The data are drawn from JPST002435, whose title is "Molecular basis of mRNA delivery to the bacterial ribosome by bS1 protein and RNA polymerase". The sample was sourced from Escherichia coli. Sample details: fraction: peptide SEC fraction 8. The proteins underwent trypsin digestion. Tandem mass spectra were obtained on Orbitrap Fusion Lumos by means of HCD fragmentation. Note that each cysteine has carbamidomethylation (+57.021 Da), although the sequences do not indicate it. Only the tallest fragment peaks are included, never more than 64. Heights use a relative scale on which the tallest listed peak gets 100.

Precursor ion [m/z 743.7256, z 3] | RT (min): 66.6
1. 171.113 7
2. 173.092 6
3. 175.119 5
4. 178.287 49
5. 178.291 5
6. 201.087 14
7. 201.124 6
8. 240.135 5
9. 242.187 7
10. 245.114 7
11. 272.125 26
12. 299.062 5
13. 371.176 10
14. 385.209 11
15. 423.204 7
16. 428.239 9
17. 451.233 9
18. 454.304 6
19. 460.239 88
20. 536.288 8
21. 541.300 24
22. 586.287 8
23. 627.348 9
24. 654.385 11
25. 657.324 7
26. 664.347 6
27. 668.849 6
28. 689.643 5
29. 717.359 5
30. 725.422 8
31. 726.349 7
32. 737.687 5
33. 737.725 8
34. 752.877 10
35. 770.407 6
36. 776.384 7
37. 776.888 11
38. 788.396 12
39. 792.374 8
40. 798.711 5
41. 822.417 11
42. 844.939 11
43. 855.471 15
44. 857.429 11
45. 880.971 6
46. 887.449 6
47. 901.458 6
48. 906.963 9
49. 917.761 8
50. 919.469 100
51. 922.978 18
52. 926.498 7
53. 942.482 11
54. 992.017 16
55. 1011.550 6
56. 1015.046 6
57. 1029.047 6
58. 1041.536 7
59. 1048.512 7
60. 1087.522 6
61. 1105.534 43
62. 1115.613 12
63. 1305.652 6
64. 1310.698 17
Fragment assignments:
  919.469 y8
  460.239 y8++
  1105.534 y10
  272.125 b3
  541.300 b6
  922.978 y18++
  1310.698 b14
  855.471 y8-CH4SO
  201.087 b2
  788.396 y15++
  654.385 b7
  844.939 y16++
  385.209 b4
  822.417 y7
  752.877 y14++
  451.233 y8-H2O++
  428.239 y8-CH4SO++
  725.422 b8
  737.725 prec-H2O+++
  536.288 y4
  1041.536 y10-CH4SO
  423.204 y3
  1048.512 y9
  171.113 IG internal
  1011.550 b11
  901.458 y8-H2O
  1305.652 y12
  173.092 a2
  664.347 y5
  1015.046 y20++
  1087.522 y10-H2O
  201.124 SI internal
  717.359 y13++
  175.119 y1
Peptide call: GE(me)AIGVIAAQSIGEPGTQLTM(ox)R (confidence 0.90)
Intensity explained: 67%; Cleavages seen: 17 of 21; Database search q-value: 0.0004; Organism: Escherichia coli; Residues the ladder does not order: G1-E2, G5-V6, G16-T17, T20-M21